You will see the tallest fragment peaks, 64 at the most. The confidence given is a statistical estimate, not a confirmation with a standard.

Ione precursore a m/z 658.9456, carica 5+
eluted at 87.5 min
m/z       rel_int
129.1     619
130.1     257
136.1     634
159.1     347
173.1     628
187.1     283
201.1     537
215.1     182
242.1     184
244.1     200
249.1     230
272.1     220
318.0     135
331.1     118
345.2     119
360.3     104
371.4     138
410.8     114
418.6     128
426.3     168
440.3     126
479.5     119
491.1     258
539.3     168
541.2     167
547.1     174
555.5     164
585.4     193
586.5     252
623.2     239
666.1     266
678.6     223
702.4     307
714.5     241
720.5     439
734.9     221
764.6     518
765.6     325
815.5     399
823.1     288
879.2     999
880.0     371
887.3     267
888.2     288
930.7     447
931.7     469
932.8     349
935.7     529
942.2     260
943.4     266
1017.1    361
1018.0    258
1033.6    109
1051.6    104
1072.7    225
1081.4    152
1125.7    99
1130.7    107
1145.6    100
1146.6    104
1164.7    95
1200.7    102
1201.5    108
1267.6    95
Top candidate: LSIMKEILSDQYLTQDVLEKSDHLMAAAK
Confidence in the match: highly likely
PTMs: none
Formula: C144H240N36O47S2
Calculated mass: 3289.6938 Da
Mass error: -0.7 ppm
Share of listed intensity explained: 44%
Source protein: Spindle and centriole-associated protein 1 (Spice1, Q8C804)
Location: 91-119
Precursor neutral mass: 3289.692 Da
Order not shown by the fragments: L1-S2, I3-E6, L8-D10, T14-Q15, D16-L18, E19-K20, S21-D22, H23-L24, A26-K29
Fragment assignments:
| m/z | ion |
|---|---|
| 879.2 | y16^2+ |
| 136.1 | immonium Y |
| 173.1 | a2 |
| 129.1 | y1-H2O |
| 201.1 | b2 |
| 935.7 | y17^2+ |
| 764.6 | y14^2+ |
| 815.5 | b7 |
| 1017.1 | y18^2+ |
| 702.4 | b6 |
| 943.4 | y9 |
| 491.1 | y5 |
| 586.5 | y16^3+ or y6-H2O |
| 678.6 | y18^3+ |
| 272.1 | y3-NH3 |
| 1081.4 | y19^2+ |
| 371.4 | y7^2+ |
| 1130.7 | b10 |
| 360.3 | y4 |
| 1200.7 | y11 |

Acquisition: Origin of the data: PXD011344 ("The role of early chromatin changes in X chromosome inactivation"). The sample comes from Mus musculus. Sample conditions: strain: TX1072 female embryonic stem cell line or derived clone; material: embryonic stem cell nuclear extract; extract: anti-FLAG immunoprecipitation, on-bead digest. Digested with trypsin. The fragmentation method was HCD, and the measurements were made on Orbitrap Fusion. Fragment masses are of low resolution, good to about 0.5 m/z.